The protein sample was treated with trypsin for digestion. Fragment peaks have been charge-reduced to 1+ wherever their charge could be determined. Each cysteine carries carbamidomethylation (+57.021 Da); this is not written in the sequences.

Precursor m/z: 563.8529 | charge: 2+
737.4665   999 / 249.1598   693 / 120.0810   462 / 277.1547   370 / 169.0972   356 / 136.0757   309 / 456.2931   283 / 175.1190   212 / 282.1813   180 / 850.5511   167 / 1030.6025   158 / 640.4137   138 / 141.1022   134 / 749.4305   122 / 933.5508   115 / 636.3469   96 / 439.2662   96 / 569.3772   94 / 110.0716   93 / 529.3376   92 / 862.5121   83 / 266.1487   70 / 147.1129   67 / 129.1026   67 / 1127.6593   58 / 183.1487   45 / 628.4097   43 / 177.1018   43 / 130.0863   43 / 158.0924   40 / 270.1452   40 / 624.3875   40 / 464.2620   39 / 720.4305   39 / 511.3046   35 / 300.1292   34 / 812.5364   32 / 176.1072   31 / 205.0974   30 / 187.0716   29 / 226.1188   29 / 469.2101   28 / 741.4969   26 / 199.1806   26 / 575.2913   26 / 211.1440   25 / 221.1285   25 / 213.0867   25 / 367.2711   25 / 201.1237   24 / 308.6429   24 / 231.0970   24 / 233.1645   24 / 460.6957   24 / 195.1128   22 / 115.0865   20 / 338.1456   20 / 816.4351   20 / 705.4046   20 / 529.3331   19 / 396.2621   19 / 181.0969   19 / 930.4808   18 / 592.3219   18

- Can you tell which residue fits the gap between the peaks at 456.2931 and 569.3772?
  The gap equals 113.0841 and corresponds to leucine or isoleucine (L/I), which has a residue mass of 113.0841.

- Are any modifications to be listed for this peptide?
  Negative.

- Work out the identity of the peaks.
  136.08: Imm-Y | 141.10: internal-PA-CO | 158.09: y1-NH3 | 169.10: internal-PA | 175.12: y1 | 183.15: internal-LP-CO | 211.14: internal-LP | 249.16: a2 | 277.15: b2 | 282.18: internal-LPA | 439.27: y4-NH3 | 456.29: y4 | 569.38: y5 | 640.41: y6 | 737.47: y7 | 850.55: y8

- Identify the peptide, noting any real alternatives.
  YILPALPALR
Est. probability: 0.99
Alternatives: none in contention

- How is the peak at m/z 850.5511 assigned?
  What appears at m/z 850.5511 is y8, namely the last 8 residues (LPALPALR), charge 1+.

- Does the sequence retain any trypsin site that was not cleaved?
  Zero missed sites.

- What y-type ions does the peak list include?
  y1, y4, y5, y6, y7 and y8.